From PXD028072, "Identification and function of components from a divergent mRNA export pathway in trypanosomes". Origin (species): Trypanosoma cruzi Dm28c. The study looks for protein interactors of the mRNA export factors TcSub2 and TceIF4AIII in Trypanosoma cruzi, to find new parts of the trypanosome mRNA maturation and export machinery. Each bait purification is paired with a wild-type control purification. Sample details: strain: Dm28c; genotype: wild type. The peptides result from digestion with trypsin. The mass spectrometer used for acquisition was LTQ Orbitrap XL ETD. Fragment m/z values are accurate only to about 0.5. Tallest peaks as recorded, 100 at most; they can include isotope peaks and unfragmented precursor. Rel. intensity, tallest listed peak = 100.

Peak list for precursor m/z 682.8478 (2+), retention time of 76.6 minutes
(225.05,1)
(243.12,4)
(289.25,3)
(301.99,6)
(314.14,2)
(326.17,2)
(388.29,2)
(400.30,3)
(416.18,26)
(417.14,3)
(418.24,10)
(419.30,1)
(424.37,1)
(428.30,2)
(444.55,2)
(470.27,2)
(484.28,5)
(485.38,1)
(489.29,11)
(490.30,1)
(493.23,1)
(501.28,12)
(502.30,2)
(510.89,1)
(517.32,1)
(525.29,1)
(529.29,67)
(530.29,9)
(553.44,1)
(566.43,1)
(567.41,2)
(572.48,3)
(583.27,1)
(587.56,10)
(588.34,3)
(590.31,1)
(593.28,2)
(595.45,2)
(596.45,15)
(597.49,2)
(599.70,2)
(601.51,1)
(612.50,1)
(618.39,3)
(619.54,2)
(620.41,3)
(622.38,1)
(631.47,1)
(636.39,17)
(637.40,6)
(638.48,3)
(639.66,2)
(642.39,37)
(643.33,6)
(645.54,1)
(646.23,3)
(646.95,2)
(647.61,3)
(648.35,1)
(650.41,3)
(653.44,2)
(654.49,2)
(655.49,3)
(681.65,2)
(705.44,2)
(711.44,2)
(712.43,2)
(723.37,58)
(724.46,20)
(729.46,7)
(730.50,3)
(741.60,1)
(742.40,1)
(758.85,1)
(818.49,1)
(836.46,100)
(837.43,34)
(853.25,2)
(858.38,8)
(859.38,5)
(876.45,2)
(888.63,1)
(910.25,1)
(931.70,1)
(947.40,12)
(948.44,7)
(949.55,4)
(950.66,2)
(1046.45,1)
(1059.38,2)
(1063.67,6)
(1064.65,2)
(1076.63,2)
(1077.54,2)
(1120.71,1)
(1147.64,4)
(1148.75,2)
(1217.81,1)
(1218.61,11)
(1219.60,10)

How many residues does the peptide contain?
Number of residues: 12.

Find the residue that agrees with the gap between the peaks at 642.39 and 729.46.
The gap amounts to 87.07; the matching residue is serine (S) at residue mass 87.03.

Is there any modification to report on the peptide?
Yes, the peptide has acetylation on the N-terminus.

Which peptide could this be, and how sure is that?
1. (ac)-MQNIISFAEAAK (very high, 99%)

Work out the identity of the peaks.
836.46 y8, 529.29 b4, 723.37 y7, 642.39 b5, 837.43 y8 13C, 416.18 b3, 724.46 y7 13C, 636.39 y6, 596.45 y11(2+), 501.28 a4, 947.40 b8, 1218.61 b11, 489.29 y5, 418.24 y4, 587.56 y11-H2O(2+), 1219.60 b11 13C, 530.29 b4 13C, 858.38 b7-H2O, 729.46 b6, 948.44 b8 13C, 643.33 b5 13C, 637.40 y6 13C, 1063.67 y10, 1147.64 b10, 289.25 y3, 417.14 b3 13C, 618.39 y6-H2O, 400.30 y4-H2O, 730.50 b6 13C, 876.45 b7, 712.43 b6-NH3, 388.29 a3, 1148.75 b10 13C, 711.44 b6-H2O, 1064.65 y10 13C, 419.30 y4 13C, 490.30 y5 13C